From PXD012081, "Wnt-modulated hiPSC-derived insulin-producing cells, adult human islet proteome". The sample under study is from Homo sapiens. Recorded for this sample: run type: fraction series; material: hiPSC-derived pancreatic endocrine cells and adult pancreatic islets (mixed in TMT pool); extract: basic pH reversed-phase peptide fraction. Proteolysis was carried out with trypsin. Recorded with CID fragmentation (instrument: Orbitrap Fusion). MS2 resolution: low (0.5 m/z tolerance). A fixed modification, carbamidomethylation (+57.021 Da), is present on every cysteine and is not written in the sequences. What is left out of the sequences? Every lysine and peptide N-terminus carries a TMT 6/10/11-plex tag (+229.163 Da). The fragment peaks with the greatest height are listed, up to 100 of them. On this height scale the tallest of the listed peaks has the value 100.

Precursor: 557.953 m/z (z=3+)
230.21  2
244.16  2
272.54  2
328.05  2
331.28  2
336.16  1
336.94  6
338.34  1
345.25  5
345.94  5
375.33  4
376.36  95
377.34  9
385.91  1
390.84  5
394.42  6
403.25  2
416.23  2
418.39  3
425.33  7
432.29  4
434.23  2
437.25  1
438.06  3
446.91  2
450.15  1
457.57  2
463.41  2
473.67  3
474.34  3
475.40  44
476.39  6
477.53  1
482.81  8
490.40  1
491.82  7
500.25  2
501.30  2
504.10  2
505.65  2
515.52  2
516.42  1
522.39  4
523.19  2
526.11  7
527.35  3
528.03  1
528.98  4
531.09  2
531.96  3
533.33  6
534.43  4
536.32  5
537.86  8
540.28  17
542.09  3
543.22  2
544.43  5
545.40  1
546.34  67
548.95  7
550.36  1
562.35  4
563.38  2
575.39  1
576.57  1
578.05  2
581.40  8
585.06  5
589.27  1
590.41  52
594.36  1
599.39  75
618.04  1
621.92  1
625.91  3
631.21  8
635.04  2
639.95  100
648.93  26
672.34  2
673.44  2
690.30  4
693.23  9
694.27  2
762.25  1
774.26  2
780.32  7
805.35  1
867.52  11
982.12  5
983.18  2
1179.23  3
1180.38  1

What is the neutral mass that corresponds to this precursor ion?
Neutral mass: 1670.837 Da; formula: (m/z − 1.00728) × 3.

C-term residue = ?
The residue is lysine (K).

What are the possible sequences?
MATCSSDQSVK
Estimated probability: 99%

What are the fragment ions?
376.36: y1; 377.34: y1 iso1; 390.84: b5^2+; 403.25: y5^2+; 432.29: b2; 475.40: y2; 476.39: y2 iso1; 482.81: b7-H2O^2+; 491.82: b7^2+; 533.33: b3; 544.43: y3-H2O; 545.40: y3-H2O iso1; 562.35: y3; 590.41: b9-H2O^2+; 599.39: b9^2+; 639.95: b10-H2O^2+; 648.93: b10^2+; 673.44: y4-NH3; 693.23: b4; 694.27: b4 iso1; 780.32: b5; 867.52: b6

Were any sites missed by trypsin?
No site was missed.